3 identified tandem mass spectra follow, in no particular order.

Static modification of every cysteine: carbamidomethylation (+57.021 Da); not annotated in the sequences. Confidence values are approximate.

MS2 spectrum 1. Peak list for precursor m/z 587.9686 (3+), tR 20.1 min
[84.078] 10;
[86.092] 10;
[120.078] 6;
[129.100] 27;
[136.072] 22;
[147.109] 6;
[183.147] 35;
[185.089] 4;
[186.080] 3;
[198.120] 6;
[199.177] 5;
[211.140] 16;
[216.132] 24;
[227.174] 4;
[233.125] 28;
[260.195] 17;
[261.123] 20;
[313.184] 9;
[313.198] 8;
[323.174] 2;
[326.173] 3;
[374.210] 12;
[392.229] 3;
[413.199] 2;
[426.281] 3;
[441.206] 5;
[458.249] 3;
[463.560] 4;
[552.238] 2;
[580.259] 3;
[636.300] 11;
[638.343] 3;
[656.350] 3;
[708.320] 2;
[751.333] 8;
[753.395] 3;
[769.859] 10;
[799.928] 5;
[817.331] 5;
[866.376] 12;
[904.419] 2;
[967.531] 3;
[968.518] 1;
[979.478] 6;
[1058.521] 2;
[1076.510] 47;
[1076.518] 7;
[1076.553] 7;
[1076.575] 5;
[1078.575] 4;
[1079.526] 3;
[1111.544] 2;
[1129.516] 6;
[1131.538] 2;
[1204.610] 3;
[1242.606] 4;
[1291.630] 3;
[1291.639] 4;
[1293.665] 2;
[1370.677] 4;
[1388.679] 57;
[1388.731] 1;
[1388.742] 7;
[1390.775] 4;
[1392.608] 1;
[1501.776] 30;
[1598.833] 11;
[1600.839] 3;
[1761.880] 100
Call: YPLPSKPLDDCSELK [confident, 99%]
Modifications: only the fixed ones; Mass error: +10.5 ppm; Bond coverage: 12 of 14; Order not shown by the fragments: C11-E13
Interpreted peaks: 129.100: y1-H2O, 136.072: a1, 147.109: y1, 216.132: int(SK), 233.125: a2, 260.195: y2, 261.123: b2, 326.173: int(PLD), 374.210: b3, 392.229: b7(2+), 426.281: int(LPSK), 441.206: int(PLDD), 458.249: y4-H2O, 463.560: y12(3+), 636.300: y5, 751.333: y6, 799.928: y14(2+), 866.376: y7, 979.478: y8, 1058.521: y9-H2O, 1076.510: y9, 1204.610: y10, 1291.630: y11, 1370.677: y12-H2O, 1388.679: y12, 1501.776: y13, 1598.833: y14, 1761.880: parent

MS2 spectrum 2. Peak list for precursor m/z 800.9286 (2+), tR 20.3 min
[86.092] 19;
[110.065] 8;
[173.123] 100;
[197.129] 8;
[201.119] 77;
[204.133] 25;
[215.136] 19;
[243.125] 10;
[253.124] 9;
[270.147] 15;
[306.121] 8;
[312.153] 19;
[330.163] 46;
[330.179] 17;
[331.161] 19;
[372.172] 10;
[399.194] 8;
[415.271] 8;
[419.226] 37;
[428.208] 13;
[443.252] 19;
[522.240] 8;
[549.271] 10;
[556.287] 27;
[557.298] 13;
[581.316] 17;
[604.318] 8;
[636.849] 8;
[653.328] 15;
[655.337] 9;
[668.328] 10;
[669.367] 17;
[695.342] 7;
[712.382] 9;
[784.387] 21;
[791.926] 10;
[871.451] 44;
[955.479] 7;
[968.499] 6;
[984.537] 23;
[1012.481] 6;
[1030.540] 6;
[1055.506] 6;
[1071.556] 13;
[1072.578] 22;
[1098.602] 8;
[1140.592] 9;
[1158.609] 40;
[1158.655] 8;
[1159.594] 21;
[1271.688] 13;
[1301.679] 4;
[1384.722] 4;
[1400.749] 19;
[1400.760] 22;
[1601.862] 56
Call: SIEISSLSDLHSQGK [confident, 99%]
Modifications: none; Mass error: +20.1 ppm; Bond coverage: 11 of 14; Order not shown by the fragments: S1-I2, S12-Q13, G14-K15
Interpreted peaks: 173.123: a2, 201.119: b2, 204.133: y2, 312.153: b3-H2O, 330.163: b3, 331.161: b3 M+1, 419.226: y4, 443.252: b4, 556.287: y5, 557.298: y5 M+1, 669.367: y6, 712.382: b7-H2O, 784.387: y7, 791.926: parent-H2O(2+), 871.451: y8, 984.537: y9, 1071.556: y10, 1140.592: y11-H2O, 1158.609: y11, 1159.594: y11 M+1, 1271.688: y12, 1400.749: y13

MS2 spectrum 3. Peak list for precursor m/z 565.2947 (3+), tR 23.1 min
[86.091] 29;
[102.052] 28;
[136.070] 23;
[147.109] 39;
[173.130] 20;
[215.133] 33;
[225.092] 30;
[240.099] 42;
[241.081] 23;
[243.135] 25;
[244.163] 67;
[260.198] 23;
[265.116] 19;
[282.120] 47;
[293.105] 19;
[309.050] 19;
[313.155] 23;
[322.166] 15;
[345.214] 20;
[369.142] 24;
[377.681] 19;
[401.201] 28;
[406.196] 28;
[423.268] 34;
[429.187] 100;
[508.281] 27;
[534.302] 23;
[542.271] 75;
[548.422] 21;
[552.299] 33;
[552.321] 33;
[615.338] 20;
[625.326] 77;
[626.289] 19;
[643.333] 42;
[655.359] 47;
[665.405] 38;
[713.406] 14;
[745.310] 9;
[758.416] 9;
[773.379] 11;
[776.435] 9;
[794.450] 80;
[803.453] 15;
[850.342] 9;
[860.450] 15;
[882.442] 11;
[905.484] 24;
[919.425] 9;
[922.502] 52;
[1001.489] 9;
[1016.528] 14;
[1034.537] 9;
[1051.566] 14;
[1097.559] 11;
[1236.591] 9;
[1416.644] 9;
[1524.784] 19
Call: HSGFLTEQEIEYIK [confident, 99%]
Modifications: none; Mass error: +15.5 ppm; Bond coverage: 12 of 13; Order not shown by the fragments: H1-S2
Interpreted peaks: 147.109: y1, 225.092: b2, 243.135: int(EI), 260.198: y2, 282.120: b3, 313.155: b6-H2O(2+), 322.166: b6(2+), 377.681: b7-H2O(2+), 401.201: a4, 406.196: int(IEY), 423.268: y3, 429.187: b4, 534.302: y4-H2O, 542.271: b5, 552.299: y4, 625.326: b6-H2O, 643.333: b6, 665.405: y5, 776.435: y6-H2O, 794.450: y6, 882.442: b8-H2O, 905.484: y7-NH3, 922.502: y7, 1034.537: y8-NH3, 1051.566: y8, 1416.644: b12-H2O

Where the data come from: Sample: Schistosoma haematobium. First in-depth proteomic characterisation of Schistosoma haematobium extracts that interact with the host: adult excretory/secretory products, adult tegument, egg excretory/secretory products and soluble egg antigens. Adult ES, tegument and egg ES were fractionated by OFFGEL electrophoresis into 24 fractions per replicate, while soluble egg antigen samples were digested in solution; numbers of replicates differ between extracts. Digestion was done with trypsin. MS instrument: TripleTOF 5600.